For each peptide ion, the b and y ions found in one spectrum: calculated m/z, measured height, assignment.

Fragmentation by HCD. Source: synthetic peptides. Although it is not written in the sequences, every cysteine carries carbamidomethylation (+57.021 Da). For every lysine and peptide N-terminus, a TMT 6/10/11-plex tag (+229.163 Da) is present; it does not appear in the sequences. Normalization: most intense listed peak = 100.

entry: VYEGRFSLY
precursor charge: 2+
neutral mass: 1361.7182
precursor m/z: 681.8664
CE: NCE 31
182.081 <20.0> y1
295.165 <19.0> y2
329.239 <71.0> b1
382.197 <3.0> y3
417.737 <57.0> b5²⁺
491.271 <8.0> b6²⁺
492.302 <30.0> b2
534.787 <36.0> b7²⁺
591.329 <49.0> b8²⁺
621.345 <78.0> b3
678.366 <16.0> b4
685.367 <3.0> y5
742.388 <75.0> y6
871.431 <24.0> y7
1034.494 <100.0> y8
1068.568 <2.0> b7

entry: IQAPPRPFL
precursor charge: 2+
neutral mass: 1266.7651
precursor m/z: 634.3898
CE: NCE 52
132.102 <1.0> y1
279.170 <18.0> y2
315.192 <3.0> y5²⁺
343.254 <57.0> b1
376.223 <21.0> y3
446.782 <1.0> b6²⁺
471.313 <100.0> b2
532.324 <2.0> y4
542.350 <49.0> b3
629.377 <4.0> y5
639.403 <2.0> b4
726.430 <6.0> y6
736.456 <1.0> b5
797.467 <2.0> y7
925.525 <2.0> y8

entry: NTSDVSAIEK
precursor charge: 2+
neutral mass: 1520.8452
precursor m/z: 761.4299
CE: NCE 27
344.213 <27.0> b1
376.276 <59.0> y1
445.261 <19.0> b2
505.318 <36.0> y2
532.293 <8.0> b3
618.402 <17.0> y3
647.320 <100.0> b4
689.440 <11.0> y4
746.388 <36.0> b5
776.472 <40.0> y5
833.420 <12.0> b6
875.540 <64.0> y6
904.457 <15.0> b7
990.567 <8.0> y7
1017.541 <18.0> b8
1077.599 <14.0> y8
1146.584 <23.0> b9
1178.647 <11.0> y9

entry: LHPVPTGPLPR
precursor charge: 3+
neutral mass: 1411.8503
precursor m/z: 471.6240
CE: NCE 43
175.119 <5.0> y1
240.660 <12.0> b2²⁺
241.658 <2.0> y4²⁺
272.172 <12.0> y2
289.187 <4.0> b3²⁺
343.254 <73.0> b1
369.219 <3.0> y7²⁺
385.256 <2.0> y3
480.313 <100.0> b2
482.309 <8.0> y4
539.330 <17.0> y5
577.366 <3.0> b3
640.378 <16.0> y6
676.434 <2.0> b4
737.430 <25.0> y7

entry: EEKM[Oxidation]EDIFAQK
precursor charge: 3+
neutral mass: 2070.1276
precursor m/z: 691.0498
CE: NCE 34
359.213 <20.5> b1
361.724 <2.6> y4²⁺
376.276 <53.9> y1
423.260 <15.4> b3²⁺
488.255 <17.9> b2
496.778 <5.1> b4²⁺
504.334 <41.0> y2
561.299 <10.3> b5²⁺
575.371 <69.2> y3
618.813 <100.0> b6²⁺
675.355 <25.6> b7²⁺
722.440 <61.5> y4
748.889 <23.1> b8²⁺
784.408 <5.1> b9²⁺
792.447 <2.6> y9²⁺
835.524 <69.2> y5
845.513 <2.6> b3
848.437 <5.1> b10²⁺
950.551 <15.4> y6
1079.593 <2.6> y7

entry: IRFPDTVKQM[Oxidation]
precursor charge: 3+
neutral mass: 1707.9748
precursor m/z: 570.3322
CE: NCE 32
166.053 <8.0> y1
250.181 <6.0> b2²⁺
294.112 <3.0> y2
323.716 <3.0> b3²⁺
343.254 <3.0> b1
429.755 <100.0> b5²⁺
480.279 <5.0> b6²⁺
499.355 <4.0> b2
529.813 <5.0> b7²⁺
651.370 <9.0> y3
708.442 <11.0> b8²⁺
750.438 <3.0> y4
772.472 <4.0> b9²⁺
851.486 <18.0> y5
858.503 <4.0> b5
959.551 <3.0> b6
1058.620 <3.0> b7
1063.566 <2.0> y7

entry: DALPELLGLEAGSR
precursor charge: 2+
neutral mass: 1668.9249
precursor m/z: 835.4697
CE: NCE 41
175.119 <21.0> y1
262.151 <3.0> y2
319.172 <5.0> y3
345.197 <79.0> b1
390.210 <37.0> y4
416.234 <100.0> b2
519.252 <5.0> y5
529.318 <57.0> b3
626.371 <3.0> b4
632.336 <3.0> y6
689.358 <13.0> y7
755.414 <35.0> b5
802.442 <9.0> y8
868.498 <19.0> b6
915.526 <17.0> y9
981.582 <5.0> b7
1038.603 <9.0> b8
1044.568 <5.0> y10
1141.621 <48.0> y11
1151.687 <1.0> b9
1254.705 <6.0> y12
1325.742 <20.0> y13